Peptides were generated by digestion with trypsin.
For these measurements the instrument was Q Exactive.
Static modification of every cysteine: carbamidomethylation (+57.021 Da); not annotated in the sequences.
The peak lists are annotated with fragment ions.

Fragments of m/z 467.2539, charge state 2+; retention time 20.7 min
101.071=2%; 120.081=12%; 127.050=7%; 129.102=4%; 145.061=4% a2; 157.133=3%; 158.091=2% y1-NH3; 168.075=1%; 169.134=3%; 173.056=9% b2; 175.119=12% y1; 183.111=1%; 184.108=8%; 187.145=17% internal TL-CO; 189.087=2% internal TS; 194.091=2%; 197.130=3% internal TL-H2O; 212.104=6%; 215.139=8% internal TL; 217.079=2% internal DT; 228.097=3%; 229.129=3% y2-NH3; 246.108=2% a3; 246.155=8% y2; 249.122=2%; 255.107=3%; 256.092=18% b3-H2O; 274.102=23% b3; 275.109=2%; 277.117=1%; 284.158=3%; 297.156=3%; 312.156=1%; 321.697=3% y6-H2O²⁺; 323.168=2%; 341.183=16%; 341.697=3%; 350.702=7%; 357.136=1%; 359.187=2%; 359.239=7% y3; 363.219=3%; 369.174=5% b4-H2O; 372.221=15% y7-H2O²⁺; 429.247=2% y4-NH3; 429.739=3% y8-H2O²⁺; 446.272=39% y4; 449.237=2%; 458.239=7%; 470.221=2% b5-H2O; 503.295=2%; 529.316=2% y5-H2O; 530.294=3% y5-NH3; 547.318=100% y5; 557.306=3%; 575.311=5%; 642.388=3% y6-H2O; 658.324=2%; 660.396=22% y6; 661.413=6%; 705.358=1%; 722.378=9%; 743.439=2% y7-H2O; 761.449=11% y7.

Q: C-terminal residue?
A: R, that is, arginine.

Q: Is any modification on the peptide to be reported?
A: No, none to report.

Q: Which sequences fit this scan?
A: GDTLTSIAR
Assignment confidence: high